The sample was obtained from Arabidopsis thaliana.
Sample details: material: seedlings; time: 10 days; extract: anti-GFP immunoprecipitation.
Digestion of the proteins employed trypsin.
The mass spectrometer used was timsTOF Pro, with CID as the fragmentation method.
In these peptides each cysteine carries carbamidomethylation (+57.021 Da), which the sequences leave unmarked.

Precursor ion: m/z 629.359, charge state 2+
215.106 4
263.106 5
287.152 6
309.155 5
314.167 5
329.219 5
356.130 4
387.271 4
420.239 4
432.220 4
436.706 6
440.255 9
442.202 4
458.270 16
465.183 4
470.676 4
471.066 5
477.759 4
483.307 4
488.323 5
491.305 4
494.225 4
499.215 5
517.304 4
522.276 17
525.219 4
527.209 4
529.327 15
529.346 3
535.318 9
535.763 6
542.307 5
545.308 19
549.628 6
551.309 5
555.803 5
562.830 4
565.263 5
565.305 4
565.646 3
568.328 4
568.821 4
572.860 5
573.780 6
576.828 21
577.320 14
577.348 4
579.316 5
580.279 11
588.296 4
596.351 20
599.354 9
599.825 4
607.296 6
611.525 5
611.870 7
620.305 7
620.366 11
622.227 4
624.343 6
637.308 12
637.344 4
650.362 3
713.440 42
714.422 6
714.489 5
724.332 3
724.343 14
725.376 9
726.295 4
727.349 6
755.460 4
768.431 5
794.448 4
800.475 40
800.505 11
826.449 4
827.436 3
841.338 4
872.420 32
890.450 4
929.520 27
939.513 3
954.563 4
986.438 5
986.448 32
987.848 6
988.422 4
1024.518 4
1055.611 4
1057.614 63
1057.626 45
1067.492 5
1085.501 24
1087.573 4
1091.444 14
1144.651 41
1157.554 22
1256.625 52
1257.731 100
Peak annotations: y3 387.27, y4 488.32, y6 713.44, y7 800.48, y8 929.52, y9 1057.61, y10 1144.65, b3 329.22, b4 458.27, b5 545.31, b10^2 542.31, y5-17 599.35, b4-18 440.26, b6-18 624.34, a5 517.30, prec-18^2 620.37, prec 1257.73, internal-ESPQ 442.20
Likeliest peptide: LSKESPQTLVR
Match probability: 99%
Close rivals: none found
Monoisotopic mass: 1256.7089 Da; Explained intensity: 38%; Backbone bonds with an ion: 8 of 10; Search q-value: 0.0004; Precursor neutral mass: 1256.703 Da; Order taken from the database: P6-Q7, L9-V10